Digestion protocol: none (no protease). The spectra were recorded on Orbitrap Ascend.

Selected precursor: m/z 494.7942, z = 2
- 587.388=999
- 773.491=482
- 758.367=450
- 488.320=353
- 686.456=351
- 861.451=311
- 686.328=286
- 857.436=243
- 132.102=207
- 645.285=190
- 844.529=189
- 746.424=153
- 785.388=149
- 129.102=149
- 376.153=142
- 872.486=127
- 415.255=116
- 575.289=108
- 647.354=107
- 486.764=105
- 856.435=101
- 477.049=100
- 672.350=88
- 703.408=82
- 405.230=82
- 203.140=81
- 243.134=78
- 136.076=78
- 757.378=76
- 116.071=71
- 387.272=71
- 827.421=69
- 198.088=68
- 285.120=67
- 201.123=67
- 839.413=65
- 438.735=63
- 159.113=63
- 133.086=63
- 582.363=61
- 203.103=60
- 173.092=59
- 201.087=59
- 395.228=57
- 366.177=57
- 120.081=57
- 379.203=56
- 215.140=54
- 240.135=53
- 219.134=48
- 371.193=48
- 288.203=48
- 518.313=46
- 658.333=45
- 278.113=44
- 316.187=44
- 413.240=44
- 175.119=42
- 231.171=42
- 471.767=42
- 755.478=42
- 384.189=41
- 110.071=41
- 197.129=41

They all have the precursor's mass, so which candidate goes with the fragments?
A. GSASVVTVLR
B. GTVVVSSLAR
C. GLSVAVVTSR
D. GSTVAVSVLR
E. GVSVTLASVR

Pick A, GSASVVTVLR.

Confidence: high
Peak assignments: 175.12 = y1+ | 198.09 = b3-H2O+ | 285.12 = b4-H2O+ | 288.20 = y2+ | 384.19 = b5-H2O+ | 387.27 = y3+ | 488.32 = y4+ | 587.39 = y5+ | 686.46 = y6+ | 755.48 = y7-H2O+ | 773.49 = y7+ | 844.53 = y8+